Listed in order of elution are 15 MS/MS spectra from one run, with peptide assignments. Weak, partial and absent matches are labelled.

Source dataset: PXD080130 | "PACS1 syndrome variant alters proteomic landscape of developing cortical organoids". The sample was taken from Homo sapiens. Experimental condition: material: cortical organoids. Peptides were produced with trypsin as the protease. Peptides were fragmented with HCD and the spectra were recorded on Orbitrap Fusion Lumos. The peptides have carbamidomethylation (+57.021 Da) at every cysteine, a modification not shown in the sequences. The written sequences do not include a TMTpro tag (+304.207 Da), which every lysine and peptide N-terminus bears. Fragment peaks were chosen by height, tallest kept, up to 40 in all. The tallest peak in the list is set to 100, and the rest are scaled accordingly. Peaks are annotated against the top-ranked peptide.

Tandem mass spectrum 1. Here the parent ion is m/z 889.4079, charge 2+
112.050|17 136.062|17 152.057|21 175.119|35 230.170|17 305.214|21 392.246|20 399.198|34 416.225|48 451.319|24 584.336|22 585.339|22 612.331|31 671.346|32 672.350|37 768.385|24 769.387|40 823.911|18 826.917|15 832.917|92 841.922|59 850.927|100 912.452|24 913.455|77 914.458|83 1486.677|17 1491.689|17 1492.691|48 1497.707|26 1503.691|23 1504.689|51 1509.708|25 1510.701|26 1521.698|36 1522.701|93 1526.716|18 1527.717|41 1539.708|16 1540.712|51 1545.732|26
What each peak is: [(175.12, "y1"), (305.21, "tag ion"), (392.25, "b1"), (399.20, "y4-NH3"), (416.23, "y4"), (584.34, "a3"), (612.33, "b3"), (671.35, "y7"), (768.39, "b5-H3PO4"), (912.45, "y10")]
Proposed peptides:
1. SGYSS(ph)PGSPGTPGSR, 0.60
2. SGYS(ph)SPGSPGTPGSR, 0.30

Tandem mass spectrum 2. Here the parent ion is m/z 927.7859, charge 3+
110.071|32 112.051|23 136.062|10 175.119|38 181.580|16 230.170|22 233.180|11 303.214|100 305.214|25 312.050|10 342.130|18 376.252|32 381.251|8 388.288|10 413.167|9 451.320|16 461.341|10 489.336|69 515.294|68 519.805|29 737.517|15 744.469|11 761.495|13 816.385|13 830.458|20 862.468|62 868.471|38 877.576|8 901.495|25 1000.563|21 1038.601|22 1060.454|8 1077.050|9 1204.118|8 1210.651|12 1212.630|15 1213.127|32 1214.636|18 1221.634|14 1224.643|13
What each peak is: [(305.21, "tag ion"), (381.25, "y4++"), (451.32, "y1"), (519.81, "y6++"), (737.52, "b1"), (744.47, "y4-NH3"), (761.50, "y4"), (877.58, "b3-H3PO4"), (1038.60, "y6"), (1210.65, "y8")]
Proposed peptides:
1. KAS(ph)GS(ph)ENEGDYNPGRK, 0.90
Precursor error: +0.2 ppm; Intensity explained: 17%; Backbone bonds with an ion: 5 of 15; Order not shown by the fragments: A2-E8, G9-D10, Y11-N12, P13-R15

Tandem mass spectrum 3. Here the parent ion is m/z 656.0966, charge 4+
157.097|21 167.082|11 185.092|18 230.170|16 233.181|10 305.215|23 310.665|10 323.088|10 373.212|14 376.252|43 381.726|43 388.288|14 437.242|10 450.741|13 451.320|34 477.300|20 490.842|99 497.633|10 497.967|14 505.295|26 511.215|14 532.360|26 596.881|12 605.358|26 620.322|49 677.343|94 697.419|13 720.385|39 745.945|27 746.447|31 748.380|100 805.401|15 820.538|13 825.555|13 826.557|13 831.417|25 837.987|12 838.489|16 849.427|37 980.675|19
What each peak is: [(157.10, "internal PS-CO"), (167.08, "internal PS-H2O"), (185.09, "internal PS"), (305.22, "tag ion"), (376.25, "b1"), (451.32, "y1"), (477.30, "a2"), (490.84, "y3++"), (505.30, "b2"), (532.36, "y4-H3PO4++"), (596.88, "y5-H3PO4++"), (620.32, "b3"), (677.34, "b4"), (697.42, "y7-H3PO4++"), (720.39, "a5"), (745.95, "y8-H3PO4++"), (746.45, "y8-H3PO4++ isotope"), (748.38, "b5"), (831.42, "b6-H2O"), (837.99, "y10-H3PO4++"), (838.49, "y10-H3PO4++ isotope"), (849.43, "b6"), (980.68, "y3")]
Proposed peptides:
1. AEDGATPSPSNET(ph)PKK, 0.99
Precursor error: +0.2 ppm; Intensity explained: 76%; Backbone bonds with an ion: 8 of 15; Order not shown by the fragments: P7-T13, P14-K15

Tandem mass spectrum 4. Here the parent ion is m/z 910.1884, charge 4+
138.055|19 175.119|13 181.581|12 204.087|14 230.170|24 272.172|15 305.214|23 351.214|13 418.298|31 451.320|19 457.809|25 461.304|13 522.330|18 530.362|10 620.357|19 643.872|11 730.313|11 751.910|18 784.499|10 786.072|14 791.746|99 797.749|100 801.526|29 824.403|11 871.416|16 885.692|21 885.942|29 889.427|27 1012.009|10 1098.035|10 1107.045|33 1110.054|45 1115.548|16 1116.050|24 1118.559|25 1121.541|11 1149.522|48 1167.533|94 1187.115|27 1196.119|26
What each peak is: [(175.12, "y1"), (272.17, "y2"), (305.21, "tag ion"), (351.21, "internal PPR"), (418.30, "b1"), (457.81, "y5++"), (522.33, "y6++"), (620.36, "b3"), (643.87, "y8++"), (751.91, "y10++"), (784.50, "y4-NH3"), (801.53, "y4"), (824.40, "y18+++"), (885.69, "prec-H3PO4++++"), (885.94, "prec-H3PO4++++ isotope"), (1012.01, "y15-H3PO4++"), (1149.52, "b8-H2O"), (1167.53, "b8"), (1187.12, "y18-H3PO4++")]
Proposed peptides:
1. ISDSESEDPPRHQAS(ph)DSENEELPKPR, 0.45
2. ISDS(ph)ESEDPPRHQASDSENEELPKPR, 0.25
3. ISDSES(ph)EDPPRHQASDSENEELPKPR, 0.10
4. ISDSESEDPPRHQASDS(ph)ENEELPKPR, 0.05

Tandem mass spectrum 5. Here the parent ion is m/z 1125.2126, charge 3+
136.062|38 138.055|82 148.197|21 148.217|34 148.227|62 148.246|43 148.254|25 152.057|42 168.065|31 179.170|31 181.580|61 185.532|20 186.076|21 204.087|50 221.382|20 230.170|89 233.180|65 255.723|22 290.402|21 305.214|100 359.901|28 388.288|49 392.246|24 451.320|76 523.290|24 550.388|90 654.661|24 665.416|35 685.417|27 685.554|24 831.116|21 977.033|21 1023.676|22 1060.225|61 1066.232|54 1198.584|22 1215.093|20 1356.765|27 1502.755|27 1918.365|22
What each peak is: [(305.21, "tag ion"), (392.25, "b1"), (451.32, "y1"), (550.39, "y2"), (665.42, "y3")]
Proposed peptides:
1. SGKNS(ph)QEDSEDS(ph)EDKDVK, 0.20
2. SGKNS(ph)QEDS(ph)EDSEDKDVK, 0.20
3. SGKNSQEDS(ph)EDS(ph)EDKDVK, 0.15

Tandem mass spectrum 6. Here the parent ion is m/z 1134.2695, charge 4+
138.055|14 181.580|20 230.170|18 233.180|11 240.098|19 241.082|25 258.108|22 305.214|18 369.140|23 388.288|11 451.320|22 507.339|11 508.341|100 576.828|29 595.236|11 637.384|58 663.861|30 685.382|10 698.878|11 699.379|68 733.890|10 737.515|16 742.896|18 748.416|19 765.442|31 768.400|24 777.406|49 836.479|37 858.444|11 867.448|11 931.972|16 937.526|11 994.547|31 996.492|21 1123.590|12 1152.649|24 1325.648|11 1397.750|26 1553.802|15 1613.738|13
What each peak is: [(240.10, "internal EQ-H2O"), (258.11, "internal EQ"), (305.21, "tag ion"), (451.32, "y1"), (508.34, "y2"), (576.83, "b6++"), (637.38, "y3"), (663.86, "b8++"), (699.38, "b9++"), (733.89, "b10-H2O++"), (737.52, "b1"), (742.90, "b10++"), (748.42, "y4-NH3"), (765.44, "y4"), (777.41, "b11-H3PO4++"), (836.48, "y5"), (937.53, "y6"), (994.55, "y7"), (1123.59, "y8"), (1152.65, "b6"), (1325.65, "y10"), (1397.75, "b9"), (1553.80, "b11-H3PO4"), (1613.74, "y13")]
Proposed peptides:
1. KEGGGDSSASS(ph)PTEEEQEQGEIGACSDEGTAQEGK, 0.70
2. KEGGGDSSAS(ph)SPTEEEQEQGEIGACSDEGTAQEGK, 0.15

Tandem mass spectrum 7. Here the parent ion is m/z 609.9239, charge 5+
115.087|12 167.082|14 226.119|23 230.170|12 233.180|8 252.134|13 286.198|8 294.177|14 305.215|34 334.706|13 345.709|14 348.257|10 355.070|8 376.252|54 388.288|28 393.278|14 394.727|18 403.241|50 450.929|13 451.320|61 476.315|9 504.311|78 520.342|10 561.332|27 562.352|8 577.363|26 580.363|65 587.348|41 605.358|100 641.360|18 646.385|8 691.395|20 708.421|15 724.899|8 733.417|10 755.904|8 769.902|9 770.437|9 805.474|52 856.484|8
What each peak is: [(226.12, "internal PQ"), (252.13, "internal PPG"), (305.22, "tag ion"), (345.71, "y3-H2O++"), (348.26, "a1"), (376.25, "b1"), (394.73, "y4-NH3++"), (403.24, "y4++"), (451.32, "y1"), (476.32, "a2"), (504.31, "b2"), (520.34, "internal SK"), (562.35, "y2-H2O"), (577.36, "a3"), (580.36, "y2"), (587.35, "b3-H2O"), (605.36, "b3"), (691.40, "y3-NH3"), (708.42, "y3"), (805.47, "y4"), (856.48, "b6")]
Proposed peptides:
1. AQTPPGPSLSGSKS(ph)PCPQEK, 0.50
2. AQTPPGPS(ph)LSGSKSPCPQEK, 0.20
3. AQTPPGPSLS(ph)GSKSPCPQEK, 0.10
4. AQTPPGPSLSGS(ph)KSPCPQEK, 0.10

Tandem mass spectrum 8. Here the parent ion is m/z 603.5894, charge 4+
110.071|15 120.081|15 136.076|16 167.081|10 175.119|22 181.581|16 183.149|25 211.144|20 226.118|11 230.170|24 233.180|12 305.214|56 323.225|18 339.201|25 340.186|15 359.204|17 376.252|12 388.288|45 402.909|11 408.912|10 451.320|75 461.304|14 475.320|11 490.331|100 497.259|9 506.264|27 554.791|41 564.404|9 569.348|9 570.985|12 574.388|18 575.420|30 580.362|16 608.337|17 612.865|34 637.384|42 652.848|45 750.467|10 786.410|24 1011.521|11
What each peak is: [(120.08, "immonium F"), (305.21, "tag ion"), (340.19, "internal PLE"), (451.32, "y1"), (569.35, "y10+++"), (580.36, "y2"), (608.34, "b3-H3PO4"), (612.87, "b6-H3PO4++"), (637.38, "y3"), (652.85, "b6-H2O++"), (750.47, "y4")]
Proposed peptides:
1. SFS(ph)PKSPLELGEK, 0.85
2. S(ph)FSPKSPLELGEK, 0.15
Precursor error: -1.9 ppm; Intensity explained: 35%; Backbone bonds with an ion: 5 of 12; Order not shown by the fragments: S1-S3, P4-E9

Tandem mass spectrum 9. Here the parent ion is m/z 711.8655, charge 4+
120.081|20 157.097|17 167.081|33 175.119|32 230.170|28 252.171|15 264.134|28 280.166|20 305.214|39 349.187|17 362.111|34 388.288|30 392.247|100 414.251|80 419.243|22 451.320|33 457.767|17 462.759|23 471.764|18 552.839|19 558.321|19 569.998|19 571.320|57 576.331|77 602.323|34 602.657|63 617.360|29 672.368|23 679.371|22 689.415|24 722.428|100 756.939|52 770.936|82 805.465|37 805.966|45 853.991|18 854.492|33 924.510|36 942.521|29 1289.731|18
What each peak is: [(175.12, "y1"), (305.21, "tag ion"), (362.11, "internal PPS(ph)"), (392.25, "b1"), (552.84, "y7++"), (558.32, "b3-H2O"), (571.32, "y5"), (576.33, "b3"), (602.32, "y13+++"), (602.66, "y13+++ isotope"), (617.36, "y8++"), (672.37, "y6"), (689.42, "b4"), (722.43, "y10++"), (756.94, "y11-H3PO4++"), (805.47, "y12-H3PO4++"), (805.97, "y12-H3PO4++ isotope"), (853.99, "y13-H3PO4++"), (854.49, "y13-H3PO4++ isotope"), (942.52, "b7-H3PO4")]
Proposed peptides:
1. SPSLS(ph)PSPPS(ph)PLEKTPLGER, 0.75
2. SPSLSPS(ph)PPS(ph)PLEKTPLGER, 0.25

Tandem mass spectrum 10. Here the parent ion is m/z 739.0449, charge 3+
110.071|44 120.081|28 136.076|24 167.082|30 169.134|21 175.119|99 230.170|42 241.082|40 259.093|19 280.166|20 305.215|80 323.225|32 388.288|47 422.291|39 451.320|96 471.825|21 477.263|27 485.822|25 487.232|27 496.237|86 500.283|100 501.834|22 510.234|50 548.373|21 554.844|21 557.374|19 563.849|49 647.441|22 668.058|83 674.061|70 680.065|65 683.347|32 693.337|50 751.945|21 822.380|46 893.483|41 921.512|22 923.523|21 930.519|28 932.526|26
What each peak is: [(175.12, "y1"), (305.22, "tag ion"), (485.82, "b6++"), (487.23, "y8-H2O++"), (496.24, "y8++"), (500.28, "y4"), (557.37, "b2-NH3"), (563.85, "b8-H3PO4++"), (683.35, "y6-H3PO4"), (893.48, "y8-H3PO4")]
Proposed peptides:
1. RIPSIVSS(ph)PLNS(ph)PLDR, 0.75
2. RIPSIVS(ph)SPLNS(ph)PLDR, 0.10

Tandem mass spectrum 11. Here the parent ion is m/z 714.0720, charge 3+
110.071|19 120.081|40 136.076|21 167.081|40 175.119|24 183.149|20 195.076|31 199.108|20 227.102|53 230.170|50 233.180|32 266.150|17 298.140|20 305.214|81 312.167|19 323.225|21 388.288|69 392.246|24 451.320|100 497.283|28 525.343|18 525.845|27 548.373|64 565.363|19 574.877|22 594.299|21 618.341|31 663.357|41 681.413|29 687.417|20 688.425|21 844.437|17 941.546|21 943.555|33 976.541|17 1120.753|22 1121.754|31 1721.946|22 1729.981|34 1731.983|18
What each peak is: [(120.08, "immonium F"), (305.21, "tag ion"), (392.25, "b1"), (451.32, "y1"), (681.41, "prec-H3PO4+++"), (688.43, "b7++")]
Proposed peptides:
1. SFKLSGFS(ph)FK, 0.50
2. SFKLS(ph)GFSFK, 0.30
3. S(ph)FKLSGFSFK, 0.10

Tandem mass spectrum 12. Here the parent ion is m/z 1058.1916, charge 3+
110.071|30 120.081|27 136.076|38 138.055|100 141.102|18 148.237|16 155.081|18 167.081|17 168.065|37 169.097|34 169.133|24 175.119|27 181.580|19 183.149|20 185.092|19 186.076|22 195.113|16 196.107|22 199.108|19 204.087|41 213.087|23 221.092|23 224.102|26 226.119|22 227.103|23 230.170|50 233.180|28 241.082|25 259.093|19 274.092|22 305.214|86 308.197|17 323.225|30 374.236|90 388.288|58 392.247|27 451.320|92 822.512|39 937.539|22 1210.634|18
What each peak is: [(120.08, "immonium F"), (136.08, "immonium Y"), (175.12, "y1"), (305.21, "tag ion"), (822.51, "y5"), (937.54, "y6"), (1210.63, "y9")]
Proposed peptides:
1. S(ph)PPLIGSESAYESFLSADDKASGR, 0.30
2. SPPLIGS(ph)ESAYESFLSADDKASGR, 0.15
3. SPPLIGSESAY(ph)ESFLSADDKASGR, 0.05

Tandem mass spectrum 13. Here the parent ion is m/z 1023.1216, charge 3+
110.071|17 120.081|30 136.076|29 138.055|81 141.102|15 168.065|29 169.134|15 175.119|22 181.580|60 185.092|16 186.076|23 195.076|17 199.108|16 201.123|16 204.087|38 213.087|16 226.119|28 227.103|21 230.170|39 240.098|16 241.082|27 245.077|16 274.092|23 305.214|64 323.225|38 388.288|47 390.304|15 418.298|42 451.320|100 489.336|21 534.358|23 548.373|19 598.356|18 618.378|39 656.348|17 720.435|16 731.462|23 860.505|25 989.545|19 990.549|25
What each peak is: [(305.21, "tag ion"), (390.30, "a1"), (418.30, "b1"), (451.32, "y1"), (489.34, "b2"), (534.36, "y2-CH4SO"), (598.36, "y2"), (618.38, "b3"), (720.44, "y3-CH4SO"), (731.46, "b4"), (860.51, "b5"), (989.55, "b6")]
Proposed peptides:
1. IAELEEEQS(ph)QGSTTNS(ph)DWM(ox)K, 0.20
2. IAELEEEQSQGS(ph)TTNS(ph)DWM(ox)K, 0.15
3. IAELEEEQSQGST(ph)TNS(ph)DWM(ox)K, 0.10
4. IAELEEEQSQGSTT(ph)NS(ph)DWM(ox)K, 0.10

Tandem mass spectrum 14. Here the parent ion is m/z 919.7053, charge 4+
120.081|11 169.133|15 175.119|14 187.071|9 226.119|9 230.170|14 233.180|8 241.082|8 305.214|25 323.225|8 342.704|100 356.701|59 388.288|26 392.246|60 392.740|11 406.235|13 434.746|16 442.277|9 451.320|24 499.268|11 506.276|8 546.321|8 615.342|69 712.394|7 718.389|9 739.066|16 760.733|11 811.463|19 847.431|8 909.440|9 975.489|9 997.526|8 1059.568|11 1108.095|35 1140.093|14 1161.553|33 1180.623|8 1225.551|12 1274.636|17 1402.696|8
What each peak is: [(120.08, "immonium F"), (175.12, "y1"), (305.21, "tag ion"), (392.25, "b1"), (442.28, "y4-CH4SO"), (506.28, "y4"), (546.32, "b3"), (615.34, "b4-H3PO4"), (712.39, "b5-H3PO4"), (718.39, "y6-CH4SO"), (811.46, "b6-H3PO4"), (847.43, "y7-CH4SO"), (909.44, "b6"), (975.49, "y8-CH4SO"), (997.53, "b8-H3PO4"), (1108.10, "y16-CH4SO++"), (1140.09, "y16++"), (1161.55, "y10-CH4SO"), (1225.55, "y10"), (1274.64, "y11-CH4SO"), (1402.70, "y12-CH4SO")]
Proposed peptides:
1. SPGS(ph)PVGEGTGSPPKWQIGEQEFEALM(ox)R, 0.90
Precursor error: -0.4 ppm; Intensity explained: 51%; Backbone bonds with an ion: 7 of 27; Order not shown by the fragments: P2-G3, S4-V6, G7-S12, P13-I18, G19-E24, A25-M27

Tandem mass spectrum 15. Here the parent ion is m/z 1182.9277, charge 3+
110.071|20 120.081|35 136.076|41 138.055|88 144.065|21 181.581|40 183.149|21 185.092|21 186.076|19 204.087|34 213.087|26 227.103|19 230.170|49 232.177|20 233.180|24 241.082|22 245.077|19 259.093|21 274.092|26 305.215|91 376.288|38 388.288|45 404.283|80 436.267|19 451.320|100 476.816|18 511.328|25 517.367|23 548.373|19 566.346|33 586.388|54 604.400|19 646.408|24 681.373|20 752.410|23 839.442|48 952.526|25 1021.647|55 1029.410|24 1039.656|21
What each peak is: [(120.08, "immonium F"), (136.08, "immonium Y"), (185.09, "internal SP"), (305.22, "tag ion"), (376.29, "a1"), (404.28, "b1"), (451.32, "y1"), (476.82, "b6-H3PO4++"), (517.37, "b2"), (566.35, "y2"), (586.39, "b3-H3PO4"), (681.37, "y3"), (752.41, "y4"), (839.44, "y5"), (952.53, "y6"), (1039.66, "b7-H3PO4")]
Proposed peptides:
1. VLS(ph)PLRSPPLIGSESAYES(ph)FLSADDK, 0.25
2. VLSPLRS(ph)PPLIGSESAYES(ph)FLSADDK, 0.15
3. VLS(ph)PLRSPPLIGSES(ph)AYESFLSADDK, 0.10
4. VLS(ph)PLRSPPLIGS(ph)ESAYESFLSADDK, 0.10